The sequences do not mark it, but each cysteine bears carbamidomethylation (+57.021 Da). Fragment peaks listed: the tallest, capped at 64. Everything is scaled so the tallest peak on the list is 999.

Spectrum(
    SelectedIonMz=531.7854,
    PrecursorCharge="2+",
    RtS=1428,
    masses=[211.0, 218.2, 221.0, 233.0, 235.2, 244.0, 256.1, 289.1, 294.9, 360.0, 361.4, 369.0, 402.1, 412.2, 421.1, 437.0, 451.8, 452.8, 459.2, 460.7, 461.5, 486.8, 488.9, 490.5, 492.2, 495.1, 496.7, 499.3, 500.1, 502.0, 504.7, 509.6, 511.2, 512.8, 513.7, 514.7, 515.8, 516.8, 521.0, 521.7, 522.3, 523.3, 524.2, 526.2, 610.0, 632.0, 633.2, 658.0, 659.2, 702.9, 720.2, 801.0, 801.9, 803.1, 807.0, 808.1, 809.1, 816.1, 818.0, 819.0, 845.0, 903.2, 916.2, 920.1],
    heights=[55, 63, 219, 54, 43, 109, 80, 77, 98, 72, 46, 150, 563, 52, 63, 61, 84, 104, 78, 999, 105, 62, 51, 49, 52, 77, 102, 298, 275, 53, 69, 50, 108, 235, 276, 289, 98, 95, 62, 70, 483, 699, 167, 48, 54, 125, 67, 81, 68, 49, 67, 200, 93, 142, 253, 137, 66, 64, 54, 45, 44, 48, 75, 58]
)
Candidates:
#1 AALSNM(+15.99)VAAAK	firm, 99%
Molecular formula: C44H79N13O15S; Precursor error: +2.2 ppm; Intensity explained: 21%; Bonds covered: 6 of 10; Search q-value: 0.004; Observed mass: 1061.556 Da; Order not shown by the fragments: N5-M6, V7-A8, A10-K11
Fragment ions: 218.2 is y2, 256.1 is b3, 289.1 is y3, 459.2 is y5, 460.7 is y9 2+, 522.3 is p-H2O 2+, 720.2 is y7

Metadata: The sample was digested using trypsin. The spectra were recorded with CID fragmentation. Low-resolution MS/MS; allow 0.5 m/z on fragment masses.